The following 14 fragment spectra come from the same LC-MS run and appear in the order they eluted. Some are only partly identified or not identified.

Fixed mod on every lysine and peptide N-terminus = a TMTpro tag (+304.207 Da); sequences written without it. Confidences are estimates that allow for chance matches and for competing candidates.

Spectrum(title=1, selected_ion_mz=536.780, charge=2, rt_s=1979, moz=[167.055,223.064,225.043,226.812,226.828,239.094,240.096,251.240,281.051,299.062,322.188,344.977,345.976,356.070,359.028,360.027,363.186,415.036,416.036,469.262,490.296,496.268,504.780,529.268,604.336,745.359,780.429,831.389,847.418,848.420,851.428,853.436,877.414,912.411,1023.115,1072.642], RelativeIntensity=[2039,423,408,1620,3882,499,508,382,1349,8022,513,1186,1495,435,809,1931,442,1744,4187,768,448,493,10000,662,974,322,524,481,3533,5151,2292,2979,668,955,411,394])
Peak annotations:
- 322.19: y2+
- 490.30: b3+
- 604.34: b4+
- 504.78: prec-CH4SO++
Putative peptide: GGANM(+15.99)FR (90%)

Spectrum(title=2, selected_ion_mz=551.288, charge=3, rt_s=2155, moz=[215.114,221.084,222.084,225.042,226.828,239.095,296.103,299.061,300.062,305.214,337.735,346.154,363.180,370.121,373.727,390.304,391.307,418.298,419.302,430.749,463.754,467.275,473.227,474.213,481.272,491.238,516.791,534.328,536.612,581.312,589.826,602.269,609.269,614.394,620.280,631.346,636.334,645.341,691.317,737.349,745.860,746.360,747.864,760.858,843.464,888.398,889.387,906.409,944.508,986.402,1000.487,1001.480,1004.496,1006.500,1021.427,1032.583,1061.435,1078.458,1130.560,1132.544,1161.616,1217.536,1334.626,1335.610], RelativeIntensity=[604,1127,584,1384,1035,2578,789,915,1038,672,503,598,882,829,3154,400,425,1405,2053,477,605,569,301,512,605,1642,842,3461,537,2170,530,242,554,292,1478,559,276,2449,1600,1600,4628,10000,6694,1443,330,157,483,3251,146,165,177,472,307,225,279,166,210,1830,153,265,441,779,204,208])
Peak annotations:
- 363.18: y3+
- 491.24: y4+
- 620.28: y5+
- 691.32: y6+
- 906.41: y8+
- 1021.43: y9+
- 1078.46: y10+
- 418.30: b1+
- 373.73: b4++
- 430.75: b5++
- 481.27: b6++
- 1032.58: b7+
- 516.79: b7++
- 1161.62: b8+
- 581.31: b8++
- 645.34: b9++
- 215.11: y2-NH3+
- 346.15: y3-NH3+
- 473.23: y4-H2O+
- 474.21: y4-NH3+
- 602.27: y5-H2O+
- 888.40: y8-H2O+
- 889.39: y8-NH3+
- 1061.44: y10-NH3+
- 1217.54: y11-NH3+
- 609.27: y11-NH3++
- 614.39: b3-NH3+
- 843.46: b5-NH3+
- 944.51: b6-NH3+
- 636.33: b9-H2O++
- 390.30: a1+
- 305.21: tag ion
Putative peptide: LRGDNTAEQMGR (99%)

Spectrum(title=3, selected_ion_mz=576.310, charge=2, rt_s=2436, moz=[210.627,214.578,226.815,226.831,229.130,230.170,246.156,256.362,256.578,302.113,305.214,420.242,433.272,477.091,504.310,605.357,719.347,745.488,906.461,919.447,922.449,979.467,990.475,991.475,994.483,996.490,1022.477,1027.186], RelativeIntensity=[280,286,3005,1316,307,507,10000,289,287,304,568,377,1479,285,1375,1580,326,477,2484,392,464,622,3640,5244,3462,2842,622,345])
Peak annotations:
- 246.16: y2+
- 719.35: y6+
- 433.27: b1+
- 504.31: b2+
- 605.36: b3+
- 906.46: b5+
- 229.13: y2-NH3+
- 302.11: int. WD
- 305.21: tag ion
Putative peptide: QATWDAR (80%) or another sequence or form (20%)

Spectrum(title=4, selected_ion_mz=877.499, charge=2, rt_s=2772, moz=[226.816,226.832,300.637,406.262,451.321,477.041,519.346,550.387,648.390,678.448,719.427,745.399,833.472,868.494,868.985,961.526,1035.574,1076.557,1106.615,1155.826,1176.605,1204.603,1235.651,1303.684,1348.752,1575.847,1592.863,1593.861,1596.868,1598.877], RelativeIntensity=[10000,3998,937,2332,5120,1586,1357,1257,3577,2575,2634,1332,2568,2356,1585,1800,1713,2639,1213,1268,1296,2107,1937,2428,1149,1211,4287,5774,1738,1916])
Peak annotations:
- 451.32: y1+
- 550.39: y2+
- 678.45: y3+
- 1035.57: y6+
- 1106.62: y7+
- 1235.65: y8+
- 1348.75: y9+
- 406.26: b1+
- 519.35: b2+
- 648.39: b3+
- 719.43: b4+
- 833.47: b5+
- 961.53: b6+
- 1076.56: b7+
- 1204.60: b8+
- 1303.68: b9+
- 868.49: prec-H2O++
- 868.99: prec-NH3++
Putative peptide: TIEANQDQVK (99%)

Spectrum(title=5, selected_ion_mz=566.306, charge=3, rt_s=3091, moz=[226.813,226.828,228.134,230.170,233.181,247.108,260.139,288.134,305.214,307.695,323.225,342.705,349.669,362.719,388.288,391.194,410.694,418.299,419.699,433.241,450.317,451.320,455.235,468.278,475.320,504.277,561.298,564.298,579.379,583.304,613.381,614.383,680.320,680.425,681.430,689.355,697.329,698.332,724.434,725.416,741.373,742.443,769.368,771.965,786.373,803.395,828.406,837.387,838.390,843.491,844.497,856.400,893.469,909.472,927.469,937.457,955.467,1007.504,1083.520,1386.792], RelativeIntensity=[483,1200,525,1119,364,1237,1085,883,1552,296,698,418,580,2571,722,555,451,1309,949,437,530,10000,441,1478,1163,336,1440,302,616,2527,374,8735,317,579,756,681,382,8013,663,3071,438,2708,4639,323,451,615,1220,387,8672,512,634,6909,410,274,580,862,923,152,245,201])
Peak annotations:
- 451.32: y1+
- 614.38: y2+
- 307.70: y2++
- 742.44: y3+
- 468.28: b1+
- 583.30: b2+
- 698.33: b3+
- 769.37: b4+
- 856.40: b5+
- 955.47: b6+
- 1083.52: b7+
- 724.43: y3-H2O+
- 725.42: y3-NH3+
- 680.32: b3-H2O+
- 838.39: b5-H2O+
- 937.46: b6-H2O+
- 741.37: a4+
- 828.41: a5+
- 927.47: a6+
- 228.13: int. VQ
- 305.21: tag ion
Putative peptide: YDDASVQYK (99%)

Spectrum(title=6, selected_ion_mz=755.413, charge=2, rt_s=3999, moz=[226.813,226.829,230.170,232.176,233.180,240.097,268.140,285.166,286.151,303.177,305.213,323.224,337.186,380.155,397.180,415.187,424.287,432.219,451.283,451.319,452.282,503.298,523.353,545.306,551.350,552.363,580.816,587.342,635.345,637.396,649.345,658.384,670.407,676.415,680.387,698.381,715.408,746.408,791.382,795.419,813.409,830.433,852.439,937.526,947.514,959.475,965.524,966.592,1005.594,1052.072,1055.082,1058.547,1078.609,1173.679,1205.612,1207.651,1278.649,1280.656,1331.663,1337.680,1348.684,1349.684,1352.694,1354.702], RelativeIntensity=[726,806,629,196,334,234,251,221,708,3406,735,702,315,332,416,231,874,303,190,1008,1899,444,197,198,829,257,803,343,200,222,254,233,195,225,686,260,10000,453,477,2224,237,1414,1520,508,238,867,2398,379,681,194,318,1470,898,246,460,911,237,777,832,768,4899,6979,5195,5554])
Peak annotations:
- 303.18: y2+
- 432.22: y3+
- 545.31: y4+
- 658.38: y5+
- 715.41: y6+
- 830.43: y7+
- 959.48: y8+
- 1058.55: y9+
- 452.28: b1+
- 551.35: b2+
- 680.39: b3+
- 795.42: b4+
- 852.44: b5+
- 965.52: b6+
- 1078.61: b7+
- 1207.65: b8+
- 285.17: y2-H2O+
- 286.15: y2-NH3+
- 698.38: y6-NH3+
- 813.41: y7-NH3+
- 947.51: b6-H2O+
- 424.29: a1+
- 523.35: a2+
- 937.53: a6+
- 746.41: prec-H2O++
- 305.21: tag ion
Putative peptide: FVEDGLIEQR (99%)

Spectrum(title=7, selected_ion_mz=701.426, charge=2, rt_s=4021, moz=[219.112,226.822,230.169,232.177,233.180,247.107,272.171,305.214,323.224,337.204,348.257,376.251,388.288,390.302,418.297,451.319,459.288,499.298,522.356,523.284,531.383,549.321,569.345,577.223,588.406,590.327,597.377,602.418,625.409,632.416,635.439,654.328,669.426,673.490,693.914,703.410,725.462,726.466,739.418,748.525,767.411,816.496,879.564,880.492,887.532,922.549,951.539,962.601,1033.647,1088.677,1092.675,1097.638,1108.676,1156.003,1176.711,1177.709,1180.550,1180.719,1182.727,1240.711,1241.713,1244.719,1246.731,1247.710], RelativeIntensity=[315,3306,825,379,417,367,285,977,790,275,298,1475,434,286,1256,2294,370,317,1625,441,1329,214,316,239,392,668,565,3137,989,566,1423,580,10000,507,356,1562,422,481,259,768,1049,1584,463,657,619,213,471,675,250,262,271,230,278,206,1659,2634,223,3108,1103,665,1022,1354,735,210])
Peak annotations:
- 451.32: y1+
- 522.36: y2+
- 635.44: y3+
- 748.53: y4+
- 879.56: y5+
- 376.25: b1+
- 523.28: b2+
- 654.33: b3+
- 767.41: b4+
- 880.49: b5+
- 951.54: b6+
- 962.60: y6-CH4SO+
- 459.29: b2-CH4SO+
- 590.33: b3-CH4SO+
- 703.41: b4-CH4SO+
- 816.50: b5-CH4SO+
- 887.53: b6-CH4SO+
- 348.26: a1+
- 739.42: a4+
- 669.43: prec-CH4SO++
- 305.21: tag ion
Putative peptide: AM(+15.99)MLLAK (99%)

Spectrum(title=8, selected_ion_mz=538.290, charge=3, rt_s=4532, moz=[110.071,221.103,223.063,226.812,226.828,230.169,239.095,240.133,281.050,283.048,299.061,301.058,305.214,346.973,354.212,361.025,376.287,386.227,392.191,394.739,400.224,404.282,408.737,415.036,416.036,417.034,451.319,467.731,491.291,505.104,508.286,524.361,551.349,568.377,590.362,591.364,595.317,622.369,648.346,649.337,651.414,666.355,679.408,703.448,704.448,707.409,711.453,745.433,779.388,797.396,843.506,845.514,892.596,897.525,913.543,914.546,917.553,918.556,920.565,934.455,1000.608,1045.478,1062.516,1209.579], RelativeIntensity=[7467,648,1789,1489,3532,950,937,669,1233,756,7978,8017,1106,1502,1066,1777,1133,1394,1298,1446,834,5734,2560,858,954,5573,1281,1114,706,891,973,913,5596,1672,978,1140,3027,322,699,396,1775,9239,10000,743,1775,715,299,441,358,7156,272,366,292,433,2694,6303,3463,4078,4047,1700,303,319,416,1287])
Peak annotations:
- 508.29: y4+
- 595.32: y5+
- 666.36: y6+
- 797.40: y7+
- 934.46: y8+
- 467.73: y8++
- 1062.52: y9+
- 1209.58: y10+
- 404.28: b1+
- 551.35: b2+
- 679.41: b3+
- 408.74: b4++
- 392.19: y3-NH3+
- 648.35: y6-H2O+
- 779.39: y7-H2O+
- 1045.48: y9-NH3+
- 400.22: b4-NH3++
- 376.29: a1+
- 651.41: a3+
- 110.07: imm(H)
- 305.21: tag ion
Putative peptide: VFQHMASVFSR (99%)

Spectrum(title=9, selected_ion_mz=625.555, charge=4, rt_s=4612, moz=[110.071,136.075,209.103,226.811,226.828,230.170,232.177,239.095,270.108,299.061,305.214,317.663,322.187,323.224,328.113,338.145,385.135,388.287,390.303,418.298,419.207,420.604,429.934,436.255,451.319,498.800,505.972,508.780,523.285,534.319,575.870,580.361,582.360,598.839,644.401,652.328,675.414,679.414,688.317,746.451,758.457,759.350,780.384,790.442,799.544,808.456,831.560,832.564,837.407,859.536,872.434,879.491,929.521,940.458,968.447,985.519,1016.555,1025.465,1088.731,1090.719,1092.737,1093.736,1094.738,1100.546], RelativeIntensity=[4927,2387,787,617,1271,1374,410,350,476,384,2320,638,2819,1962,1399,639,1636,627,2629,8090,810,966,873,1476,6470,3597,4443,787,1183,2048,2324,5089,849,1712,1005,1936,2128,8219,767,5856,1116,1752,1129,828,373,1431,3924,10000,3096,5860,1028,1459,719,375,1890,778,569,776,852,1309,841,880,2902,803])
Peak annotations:
- 451.32: y1+
- 580.36: y2+
- 929.52: y5+
- 436.26: b1+
- 523.29: b2+
- 652.33: b3+
- 780.38: b4+
- 837.41: b5+
- 968.45: b6+
- 1025.47: b7+
- 940.46: a6+
- 136.08: imm(Y)
- 305.21: tag ion
Putative peptide: MSEQGMGPDDFASYVEK (99%)
Likely interfering peptide: WLAAIHAEPMK, charge 3, m/z 625.70; its peaks: y2+ 582.36, b3+ 675.41, y3+ 679.41, b4+ 746.45, y4+ 808.46, b5+ 859.54, y5+ 879.49, y6+ 1016.56

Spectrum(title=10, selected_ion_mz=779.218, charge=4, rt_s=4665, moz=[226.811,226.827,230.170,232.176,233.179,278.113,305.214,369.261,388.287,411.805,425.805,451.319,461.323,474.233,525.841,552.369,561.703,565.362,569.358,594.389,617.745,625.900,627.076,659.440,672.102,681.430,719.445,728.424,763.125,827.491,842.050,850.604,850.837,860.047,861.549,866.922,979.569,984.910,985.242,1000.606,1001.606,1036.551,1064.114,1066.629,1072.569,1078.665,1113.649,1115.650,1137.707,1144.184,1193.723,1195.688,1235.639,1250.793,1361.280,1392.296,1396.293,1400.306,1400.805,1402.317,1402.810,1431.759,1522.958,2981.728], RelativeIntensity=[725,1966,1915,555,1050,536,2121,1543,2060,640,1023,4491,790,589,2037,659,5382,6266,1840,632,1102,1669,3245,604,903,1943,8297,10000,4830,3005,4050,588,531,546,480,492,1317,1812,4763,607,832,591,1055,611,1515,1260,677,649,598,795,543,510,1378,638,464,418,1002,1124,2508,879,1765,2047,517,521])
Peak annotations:
- 451.32: y1+
- 565.36: y2+
- 728.42: y3+
- 827.49: y4+
- 1072.57: y6+
- 1235.64: y7+
- 1431.76: y9+
- 369.26: b1++
- 850.60: b2+
- 425.81: b2++
- 461.32: b3++
- 525.84: b4++
- 1137.71: b5+
- 569.36: b5++
- 1250.79: b6+
- 625.90: b6++
- 842.05: b7++
- 561.70: b7+++
- 627.08: b9+++
- 681.43: b10+++
- 1078.67: b11++
- 719.45: b11+++
- 1144.18: b12++
- 763.13: b12+++
- 1193.72: b13++
- 278.11: int. YN
- 474.23: int. PVYN
- 305.21: tag ion
Putative peptide: KIAESIKPVYNMVYNK (99%)

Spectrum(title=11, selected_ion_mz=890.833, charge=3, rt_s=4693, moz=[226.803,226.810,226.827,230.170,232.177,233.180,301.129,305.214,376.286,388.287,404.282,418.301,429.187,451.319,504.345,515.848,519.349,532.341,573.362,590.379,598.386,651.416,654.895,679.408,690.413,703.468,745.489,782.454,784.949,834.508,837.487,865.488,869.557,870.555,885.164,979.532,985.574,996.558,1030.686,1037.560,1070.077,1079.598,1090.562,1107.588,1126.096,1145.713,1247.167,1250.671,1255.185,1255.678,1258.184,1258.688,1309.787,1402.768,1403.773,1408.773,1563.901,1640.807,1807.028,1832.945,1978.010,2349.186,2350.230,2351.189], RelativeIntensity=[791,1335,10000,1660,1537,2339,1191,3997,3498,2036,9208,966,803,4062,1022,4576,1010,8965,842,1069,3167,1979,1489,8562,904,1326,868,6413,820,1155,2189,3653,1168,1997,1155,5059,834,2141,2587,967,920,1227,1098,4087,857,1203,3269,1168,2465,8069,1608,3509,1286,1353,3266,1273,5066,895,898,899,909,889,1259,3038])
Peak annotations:
- 451.32: y1+
- 598.39: y2+
- 1030.69: y3+
- 515.85: y3++
- 1145.71: y4+
- 573.36: y4++
- 654.90: y5++
- 690.41: y6++
- 1563.90: y8+
- 782.45: y8++
- 1070.08: y12++
- 404.28: b1+
- 532.34: b2+
- 679.41: b3+
- 865.49: b4+
- 979.53: b5+
- 1107.59: b6+
- 1640.81: b11+
- 1090.56: b6-NH3+
- 376.29: a1+
- 504.35: a2+
- 651.42: a3+
- 1079.60: a6+
- 885.16: prec-NH3+++
- 301.13: int. WN
- 429.19: int. WNQ
- 305.21: tag ion
Putative peptide: VQFWNQPSAYDKFK (99%)

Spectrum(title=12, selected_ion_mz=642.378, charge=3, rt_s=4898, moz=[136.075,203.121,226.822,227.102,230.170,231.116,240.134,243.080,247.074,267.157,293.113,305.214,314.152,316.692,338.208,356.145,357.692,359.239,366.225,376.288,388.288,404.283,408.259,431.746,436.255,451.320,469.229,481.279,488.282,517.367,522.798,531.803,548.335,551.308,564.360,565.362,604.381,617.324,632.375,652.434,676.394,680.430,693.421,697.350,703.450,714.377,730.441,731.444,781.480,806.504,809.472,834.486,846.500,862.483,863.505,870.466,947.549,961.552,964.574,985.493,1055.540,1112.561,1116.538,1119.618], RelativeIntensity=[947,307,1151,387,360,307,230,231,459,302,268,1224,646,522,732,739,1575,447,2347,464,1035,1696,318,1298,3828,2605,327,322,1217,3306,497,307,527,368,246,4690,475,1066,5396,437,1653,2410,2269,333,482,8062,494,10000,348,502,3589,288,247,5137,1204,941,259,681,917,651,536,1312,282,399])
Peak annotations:
- 451.32: y1+
- 565.36: y2+
- 693.42: y3+
- 806.50: y4+
- 964.57: y6+
- 436.26: b1+
- 632.38: b3+
- 731.44: b4+
- 862.48: b5+
- 961.55: b6+
- 1119.62: b8+
- 548.34: y2-NH3+
- 676.39: y3-NH3+
- 846.50: y5-NH3+
- 947.55: y6-NH3+
- 408.26: a1+
- 604.38: a3+
- 703.45: a4+
- 834.49: a5+
- 203.12: int. VM-CO
- 231.12: int. VM
- 305.21: tag ion
Putative peptide: MPVVMVTGLQNK (99%)
Likely interfering peptide: VLYEMDGVPEELAR, charge 3, m/z 642.34; its peaks: y3+ 359.24, y4+ 488.28, b2+ 517.37, y5+ 617.32, b3+ 680.43, y6+ 714.38, b4+ 809.47, y8+ 870.47, y9+ 985.49, b6+ 1055.54, b7+ 1112.56, y10+ 1116.54

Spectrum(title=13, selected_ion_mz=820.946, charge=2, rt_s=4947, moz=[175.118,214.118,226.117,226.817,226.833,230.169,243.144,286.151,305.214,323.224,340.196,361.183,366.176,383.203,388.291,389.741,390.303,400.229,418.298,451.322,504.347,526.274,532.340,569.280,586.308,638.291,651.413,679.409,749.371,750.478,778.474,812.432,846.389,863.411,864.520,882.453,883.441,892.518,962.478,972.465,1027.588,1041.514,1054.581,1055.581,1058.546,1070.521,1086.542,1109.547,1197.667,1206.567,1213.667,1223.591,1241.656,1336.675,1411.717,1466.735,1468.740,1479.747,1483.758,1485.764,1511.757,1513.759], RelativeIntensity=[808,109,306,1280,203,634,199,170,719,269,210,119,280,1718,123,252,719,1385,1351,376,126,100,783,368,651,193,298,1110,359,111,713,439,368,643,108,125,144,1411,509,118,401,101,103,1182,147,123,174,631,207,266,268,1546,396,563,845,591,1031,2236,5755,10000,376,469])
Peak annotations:
- 175.12: y1+
- 400.23: y3+
- 586.31: y4+
- 749.37: y5+
- 863.41: y6+
- 962.48: y7+
- 1109.55: y8+
- 1223.59: y9+
- 418.30: b1+
- 532.34: b2+
- 679.41: b3+
- 778.47: b4+
- 892.52: b5+
- 1055.58: b6+
- 1241.66: b7+
- 286.15: y2-NH3+
- 383.20: y3-NH3+
- 569.28: y4-NH3+
- 846.39: y6-NH3+
- 1206.57: y9-NH3+
- 390.30: a1+
- 504.35: a2+
- 651.41: a3+
- 750.48: a4+
- 864.52: a5+
- 1027.59: a6+
- 1213.67: a7+
- 812.43: prec-NH3++
- 361.18: int. NFV
- 305.21: tag ion
Putative peptide: LNFVNYWPQR (99%)

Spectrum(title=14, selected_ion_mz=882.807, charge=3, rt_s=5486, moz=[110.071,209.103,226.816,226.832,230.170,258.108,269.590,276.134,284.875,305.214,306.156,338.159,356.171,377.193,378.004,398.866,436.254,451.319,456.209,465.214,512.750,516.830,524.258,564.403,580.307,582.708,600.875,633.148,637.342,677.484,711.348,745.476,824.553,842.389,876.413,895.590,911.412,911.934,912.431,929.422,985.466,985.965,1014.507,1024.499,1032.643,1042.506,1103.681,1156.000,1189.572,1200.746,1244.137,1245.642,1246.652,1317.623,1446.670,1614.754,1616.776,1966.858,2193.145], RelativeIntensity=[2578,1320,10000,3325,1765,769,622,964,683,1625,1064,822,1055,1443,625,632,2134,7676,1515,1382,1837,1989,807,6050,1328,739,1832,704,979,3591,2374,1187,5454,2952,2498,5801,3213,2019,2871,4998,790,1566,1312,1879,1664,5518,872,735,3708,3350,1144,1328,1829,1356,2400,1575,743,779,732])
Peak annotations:
- 451.32: y1+
- 564.40: y2+
- 677.48: y3+
- 824.55: y4+
- 895.59: y5+
- 1032.64: y6+
- 516.83: y6++
- 1103.68: y7+
- 1200.75: y8+
- 600.88: y8++
- 436.25: b1+
- 580.31: b3+
- 711.35: b4+
- 842.39: b5+
- 929.42: b6+
- 1042.51: b7+
- 1189.57: b8+
- 1317.62: b9+
- 1446.67: b10+
- 1614.75: b12+
- 876.41: b13++
- 911.93: b14++
- 985.47: b15++
- 2193.15: y17-H2O+
- 911.41: b6-H2O+
- 1024.50: b7-H2O+
- 1014.51: a7+
- 209.10: int. AH
- 258.11: int. QE
- 276.13: int. FQ
- 306.16: int. PAH
- 356.17: int. HAF
- 377.19: int. PAHA
- 524.26: int. PAHAF
- 637.34: int. PAHAFL
- 110.07: imm(H)
- 305.21: tag ion
- 912.43: b14++ isotope
- 985.97: b15++ isotope
Putative peptide: MGSMMSLFQEPAHAFLIK (99%)

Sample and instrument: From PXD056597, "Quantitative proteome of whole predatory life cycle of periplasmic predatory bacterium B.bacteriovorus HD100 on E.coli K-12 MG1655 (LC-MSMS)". organism=Bdellovibrio bacteriovorus HD100. Sample details: strain: HD100 and K-12 MG1655; material: cell pellet; genotype: wild type; medium: Ca/HEPES buffer. Protease for the digest: trypsin. MS instrument: Orbitrap Fusion Lumos.